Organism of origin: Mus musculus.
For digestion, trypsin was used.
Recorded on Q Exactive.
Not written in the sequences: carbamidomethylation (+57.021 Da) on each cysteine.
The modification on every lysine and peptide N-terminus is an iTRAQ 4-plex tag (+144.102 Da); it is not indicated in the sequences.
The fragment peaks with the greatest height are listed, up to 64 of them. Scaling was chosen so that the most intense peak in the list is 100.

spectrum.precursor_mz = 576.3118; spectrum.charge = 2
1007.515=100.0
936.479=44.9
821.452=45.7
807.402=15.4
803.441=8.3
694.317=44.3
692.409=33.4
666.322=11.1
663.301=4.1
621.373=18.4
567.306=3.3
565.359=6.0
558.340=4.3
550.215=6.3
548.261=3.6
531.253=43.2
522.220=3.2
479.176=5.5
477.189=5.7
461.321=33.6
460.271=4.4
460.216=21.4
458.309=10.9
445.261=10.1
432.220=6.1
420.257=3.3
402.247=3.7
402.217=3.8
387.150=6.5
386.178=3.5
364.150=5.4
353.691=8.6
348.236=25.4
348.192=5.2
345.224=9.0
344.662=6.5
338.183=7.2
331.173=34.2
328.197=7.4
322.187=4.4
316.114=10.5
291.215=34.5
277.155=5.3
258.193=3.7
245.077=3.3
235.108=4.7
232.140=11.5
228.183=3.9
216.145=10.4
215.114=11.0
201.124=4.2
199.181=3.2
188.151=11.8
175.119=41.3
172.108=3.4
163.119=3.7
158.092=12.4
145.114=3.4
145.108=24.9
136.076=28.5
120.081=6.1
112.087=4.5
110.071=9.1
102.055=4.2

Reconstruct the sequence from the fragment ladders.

Precursor: m/z 576.3118; charge: 2+; neutral mass: 1150.609 Da.

For the y series, read from the C-terminus and start from water plus a proton (19.018):
y1 175.119: +156.101 = R
y2 232.140: +57.021 = G
y3 345.224: +113.084 = L/I
y4 458.309: +113.085 = L/I
y5 621.373: +163.064 = Y
y6 692.409: +71.036 = A
y7 821.452: +129.043 = E
y8 936.479: +115.027 = D
Delta (MH+ - last y): 215.14 = A with the terminal +144.10

The b-ion series, read from the N-terminus, with a start of 1.007 (one proton):
b1 216.145: +215.138 = A with the terminal +144.10
b2 331.173: +115.028 = D
b3 460.216: +129.043 = E
b4 531.253: +71.037 = A
b5 694.317: +163.064 = Y
b6 807.402: +113.085 = L/I
Interval from the last b ion to the full peptide (MH+ less H2O): 326.20 = residues not identified by this step

Peptide matched to the spectrum: ADEAYLIGR, computed mass 1150.610 Da. Telling L from I takes more than these masses.

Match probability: 0.99
Labelled peaks: 102.055 immonium E, 112.087 immonium R-NH3, 136.076 immonium Y, 145.108 tag ion, 158.092 y1-NH3, 175.119 y1, 188.151 a1, 215.114 y2-NH3, 216.145 b1, 232.140 y2, 235.108 int(AY), 245.077 int(DE), 277.155 int(YL), 316.114 int(DEA), 328.197 y3-NH3, 331.173 b2, 345.224 y3, 348.192 int(AYL), 364.150 int(EAY), 432.220 a3, 458.309 y4, 460.216 b3, 479.176 int(DEAY), 531.253 b4, 567.306 p-H2O++, 621.373 y5, 666.322 a5, 692.409 y6, 694.317 b5, 803.441 y7-H2O, 807.402 b6, 821.452 y7, 936.479 y8